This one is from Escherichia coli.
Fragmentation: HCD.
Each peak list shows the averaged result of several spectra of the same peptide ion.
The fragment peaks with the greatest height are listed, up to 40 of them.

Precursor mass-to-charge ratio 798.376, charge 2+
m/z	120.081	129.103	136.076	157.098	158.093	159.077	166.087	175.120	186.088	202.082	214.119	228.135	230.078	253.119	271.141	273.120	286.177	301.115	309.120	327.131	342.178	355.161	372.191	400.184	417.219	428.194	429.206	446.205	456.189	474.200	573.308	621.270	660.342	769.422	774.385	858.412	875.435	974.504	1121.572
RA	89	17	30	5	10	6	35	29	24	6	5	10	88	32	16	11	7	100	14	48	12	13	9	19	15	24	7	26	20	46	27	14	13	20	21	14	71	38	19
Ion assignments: 175.120 -> y1 +R, 417.219 -> y3 +QN, 573.308 -> y5 +GV, 660.342 -> y6 +S, 774.385 -> y7 +N, 875.435 -> y8 +T, 974.504 -> y9 +V, 1121.572 -> y10 +F, 158.093 -> y1-NH3, 858.412 -> y8-NH3, 342.178 -> internal-VQN, 372.191 -> internal-SGVQ, 120.081 -> imm F
Peptide candidates: {"Q[-17.0265]N[+0.9840]TFFVTNSGVQNR": "99%"}
Molecular formula: C69H102N20O24
Calculated mass: 1594.7376 Da
Matched intensity: 36%
Cleavages seen: 8 of 13
Taxon: Escherichia coli
Stretches of unproven order: Q1-F4, G10-V11, Q12-N13